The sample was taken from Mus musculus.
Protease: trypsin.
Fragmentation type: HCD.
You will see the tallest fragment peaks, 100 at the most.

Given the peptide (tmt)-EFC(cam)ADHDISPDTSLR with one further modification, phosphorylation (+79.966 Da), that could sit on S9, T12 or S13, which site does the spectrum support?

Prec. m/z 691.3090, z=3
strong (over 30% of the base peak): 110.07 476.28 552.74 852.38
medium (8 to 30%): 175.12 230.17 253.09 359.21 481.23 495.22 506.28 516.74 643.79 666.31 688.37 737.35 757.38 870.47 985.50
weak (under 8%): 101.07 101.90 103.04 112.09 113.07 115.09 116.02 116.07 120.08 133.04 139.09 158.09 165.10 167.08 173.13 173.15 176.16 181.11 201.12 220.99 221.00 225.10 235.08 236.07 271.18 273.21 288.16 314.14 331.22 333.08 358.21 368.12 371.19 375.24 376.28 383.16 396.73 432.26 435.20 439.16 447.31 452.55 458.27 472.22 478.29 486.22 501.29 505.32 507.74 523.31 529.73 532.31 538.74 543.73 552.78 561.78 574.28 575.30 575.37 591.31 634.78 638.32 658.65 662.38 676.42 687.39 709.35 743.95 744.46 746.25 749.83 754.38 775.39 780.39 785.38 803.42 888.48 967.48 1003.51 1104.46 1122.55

The peptide is (tmt)-EFC(cam)ADHDIS(ph)PDTSLR, with the modification on S9. Putting the modification on S9 matches y4 at 476.28, y5 at 591.31 and y6 at 688.37; putting it on T12 does not. A modification at S9 accounts for y4 at 476.28, y5 at 591.31 and y6 at 688.37, whereas one at S13 does not.

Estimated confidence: confident
Peak labels:
y1 175.12
y3 375.24
y4 476.28
y5 591.31
y6 688.37
b1 359.21
b2 506.28
b3 666.31
b4 737.35
b5 852.38
b6^2 495.22
b7 1104.46
b7^2 552.74
y1-NH3 158.09
y2-NH3 271.18
y3-NH3 358.21
y4-H2O 458.27
y5-NH3 574.28
y7-H3PO4 757.38
y8-H3PO4 870.47
y9-H3PO4 985.50
y10-H3PO4 1122.55
y10-H3PO4^2 561.78
b6-H2O^2 486.22
b7-H2O^2 543.73
b9-H3PO4^2 643.79
b11-H3PO4^2 749.83
a1 331.22
a2 478.29
a3 638.32
a4 709.35
p-H3PO4^3 658.65
SL-CO internal 173.13
SL internal 201.12
DH-CO internal 225.10
DH internal 253.09
PDT internal 314.14
DHD internal 368.12
ADHD internal 439.16
Imm-H 110.07
Imm-R-NH3 112.09
Imm-F 120.08
Imm-C(cam) 133.04
intact tag 230.17